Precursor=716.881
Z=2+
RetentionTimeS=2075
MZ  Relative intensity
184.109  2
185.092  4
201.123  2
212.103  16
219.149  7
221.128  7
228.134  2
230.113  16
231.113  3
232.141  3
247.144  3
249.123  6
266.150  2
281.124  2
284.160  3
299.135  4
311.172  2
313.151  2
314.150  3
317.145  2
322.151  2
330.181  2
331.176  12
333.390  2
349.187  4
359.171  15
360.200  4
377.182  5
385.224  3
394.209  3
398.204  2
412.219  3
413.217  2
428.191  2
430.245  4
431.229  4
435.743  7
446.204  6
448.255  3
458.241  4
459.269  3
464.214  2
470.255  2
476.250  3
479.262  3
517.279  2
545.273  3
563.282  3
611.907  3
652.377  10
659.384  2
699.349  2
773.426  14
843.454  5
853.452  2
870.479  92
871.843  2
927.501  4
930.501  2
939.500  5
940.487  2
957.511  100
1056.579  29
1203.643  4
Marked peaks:
185.092	int SP
201.123	int TV
212.103	b3-H2O
219.149	int FV-CO
221.128	int TF-CO
228.134	int VQ
230.113	b3
231.113	int TF-H2O
232.141	y2
247.144	int FV
249.123	int TF
266.150	int VSP-H2O
284.160	int VSP
299.135	int SPGG
313.151	int PGGT
349.187	a4
359.171	b4-H2O
360.200	y3
377.182	b4
412.219	int PGGTV
431.229	int FVSP
435.743	y9++
448.255	a5
458.241	b5-H2O
459.269	y4
470.255	y10-H2O++
476.250	b5
479.262	y10++
545.273	b6-H2O
563.282	b6
659.384	y6
699.349	b8-H2O
773.426	y8
853.452	y9-NH3
870.479	y9
939.500	y10-H2O
940.487	y10-NH3
957.511	y10
1056.579	y11
1203.643	y12
Proposed sequence: GATFVSPGGTVVQGR, 99%
PTMs: none
Molecular formula: C62H101N19O20
Theoretical neutral mass: 1431.7470 Da
Cleavages seen: 9 of 14
From protein: Geranylgeranyl hydrogenase BchP, putative (CT1232, Q8KD24)
Measured neutral mass: 1431.747 Da
Residues whose order the peaks leave open: G1-T3, T10-V11, G14-R15

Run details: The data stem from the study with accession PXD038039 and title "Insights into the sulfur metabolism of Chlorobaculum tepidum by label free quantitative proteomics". The analysed material came from Chlorobaculum tepidum TLS. Recorded for this sample: material: extracellular sulfur globules; time: 20 hours post incubation. Protein cleavage by trypsin. Spectra were acquired by HCD fragmentation.